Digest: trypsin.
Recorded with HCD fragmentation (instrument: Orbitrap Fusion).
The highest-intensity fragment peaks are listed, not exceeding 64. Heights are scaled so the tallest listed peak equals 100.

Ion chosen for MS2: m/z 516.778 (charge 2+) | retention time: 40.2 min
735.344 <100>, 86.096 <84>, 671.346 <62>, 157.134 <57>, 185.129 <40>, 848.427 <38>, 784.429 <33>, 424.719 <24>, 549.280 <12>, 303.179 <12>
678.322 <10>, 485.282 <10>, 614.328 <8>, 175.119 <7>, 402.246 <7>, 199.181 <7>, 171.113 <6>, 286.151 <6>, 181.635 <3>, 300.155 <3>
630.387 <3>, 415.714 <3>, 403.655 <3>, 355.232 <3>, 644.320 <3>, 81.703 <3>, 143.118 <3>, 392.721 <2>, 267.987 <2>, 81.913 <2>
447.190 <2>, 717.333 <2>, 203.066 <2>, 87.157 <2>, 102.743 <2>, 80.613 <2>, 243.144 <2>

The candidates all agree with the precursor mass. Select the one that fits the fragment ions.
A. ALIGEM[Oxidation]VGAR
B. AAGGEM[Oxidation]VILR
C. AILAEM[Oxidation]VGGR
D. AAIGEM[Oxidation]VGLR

Answer: A

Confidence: 99%
Annotated peaks: 86.096 (immonium L/I), 143.118 (internal IG-CO), 157.134 (a2), 171.113 (internal IG), 175.119 (y1), 185.129 (b2), 286.151 (y3-NH3), 300.155 (internal IGE), 303.179 (y3), 355.232 (b4), 392.721 (y8-CH4SO++), 402.246 (y4), 415.714 (y8-H2O++), 424.719 (y8++), 447.190 (internal IGEM[Oxidation]), 485.282 (y5-CH4SO), 549.280 (y5), 614.328 (y6-CH4SO), 671.346 (y7-CH4SO), 678.322 (y6), 717.333 (y7-H2O), 735.344 (y7), 784.429 (y8-CH4SO), 848.427 (y8)